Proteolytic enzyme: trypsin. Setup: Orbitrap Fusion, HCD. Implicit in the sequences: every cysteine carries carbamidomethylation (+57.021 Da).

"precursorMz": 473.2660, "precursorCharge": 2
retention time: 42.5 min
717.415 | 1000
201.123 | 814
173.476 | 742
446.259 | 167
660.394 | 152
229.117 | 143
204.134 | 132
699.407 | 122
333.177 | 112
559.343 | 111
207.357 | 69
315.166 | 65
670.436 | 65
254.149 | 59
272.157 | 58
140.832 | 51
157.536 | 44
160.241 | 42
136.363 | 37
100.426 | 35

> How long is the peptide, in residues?
9 amino acid residues.

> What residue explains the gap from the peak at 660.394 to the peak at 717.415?
Measured gap 57.021 versus residue mass 57.021: a match to glycine (G).

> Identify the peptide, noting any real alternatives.
DLGTILEGK
Reliability: 0.99

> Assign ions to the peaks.
  201.123 a2
  204.134 y2
  229.117 b2
  315.166 y3-H2O
  333.177 y3
  446.259 y4
  559.343 y5
  660.394 y6
  699.407 y7-H2O
  717.415 y7

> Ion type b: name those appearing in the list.
b2.

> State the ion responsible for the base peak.
At m/z 717.415: y7, corresponding to the last 7 residues (GTILEGK), charge 1+.